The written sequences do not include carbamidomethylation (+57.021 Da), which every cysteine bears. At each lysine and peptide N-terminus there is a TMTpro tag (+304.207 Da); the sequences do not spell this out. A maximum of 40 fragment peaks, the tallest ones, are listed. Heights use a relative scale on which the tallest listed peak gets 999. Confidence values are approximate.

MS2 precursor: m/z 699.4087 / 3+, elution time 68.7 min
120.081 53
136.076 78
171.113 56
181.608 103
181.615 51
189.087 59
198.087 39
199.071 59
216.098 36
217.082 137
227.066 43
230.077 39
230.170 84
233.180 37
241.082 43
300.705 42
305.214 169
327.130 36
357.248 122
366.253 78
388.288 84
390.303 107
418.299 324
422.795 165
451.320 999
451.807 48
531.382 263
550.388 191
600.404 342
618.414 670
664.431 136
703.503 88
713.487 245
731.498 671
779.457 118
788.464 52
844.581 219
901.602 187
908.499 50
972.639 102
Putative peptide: LLSILGASEEDNVK (prob. 99%)
Backbone bonds with an ion: 12 of 13
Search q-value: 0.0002
Source protein: Folliculin (FLCN, Q8NFG4)
Location: 535-548
Stretches of unproven order: S8-E9
Fragment annotation: 451.320 y1; 731.498 b4; 618.414 b3; 600.404 b3-H2O; 418.299 b1; 531.382 b2; 713.487 b4-H2O; 844.581 b5; 550.388 y2; 901.602 b6; 305.214 tag ion; 217.082 internal-SE; 664.431 y3; 779.457 y4; 390.303 a1; 972.639 b7; 703.503 a4; 189.087 internal-SE-CO; 199.071 internal-SE-H2O; 171.113 internal-LG; 908.499 y5; 230.077 internal-DN; 198.087 internal-GAS-H2O; 216.098 internal-GAS

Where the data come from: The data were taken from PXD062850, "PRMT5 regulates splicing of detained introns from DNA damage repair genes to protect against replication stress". Organism of origin: Homo sapiens. Recorded for this sample: material: Merkel cell carcinoma cells. The proteins had been digested by trypsin. The fragmentation method was HCD, and the measurements were made on Orbitrap Eclipse.